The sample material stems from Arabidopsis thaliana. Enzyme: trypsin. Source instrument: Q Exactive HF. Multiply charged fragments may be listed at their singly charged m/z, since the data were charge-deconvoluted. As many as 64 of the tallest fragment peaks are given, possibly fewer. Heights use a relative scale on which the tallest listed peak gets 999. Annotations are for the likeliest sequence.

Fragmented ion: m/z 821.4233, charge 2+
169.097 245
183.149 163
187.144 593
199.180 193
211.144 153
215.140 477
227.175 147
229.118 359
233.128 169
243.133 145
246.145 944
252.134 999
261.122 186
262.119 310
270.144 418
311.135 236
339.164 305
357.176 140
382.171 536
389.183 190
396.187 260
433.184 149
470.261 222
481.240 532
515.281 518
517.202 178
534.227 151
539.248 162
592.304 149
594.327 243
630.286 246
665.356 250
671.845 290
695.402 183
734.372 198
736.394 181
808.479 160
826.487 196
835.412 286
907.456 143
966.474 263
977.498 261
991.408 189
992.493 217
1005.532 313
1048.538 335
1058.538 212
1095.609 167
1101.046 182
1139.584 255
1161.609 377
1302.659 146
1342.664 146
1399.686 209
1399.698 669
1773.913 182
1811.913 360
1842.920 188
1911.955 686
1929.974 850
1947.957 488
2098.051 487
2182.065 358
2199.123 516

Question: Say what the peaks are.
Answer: 592.30 = y6, 734.37 = y8, 835.41 = y9, 977.50 = y11, 1048.54 = y12, 1161.61 = y13, 311.14 = b3, 382.17 = b4, 481.24 = b5, 594.33 = b6, 665.36 = b7, 736.39 = b8

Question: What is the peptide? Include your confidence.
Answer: (-17.03)-QAQAVLAAATAAAATSSR
Reliability: 0.99

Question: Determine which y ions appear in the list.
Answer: y6, y8, y9, y11, y12 and y13.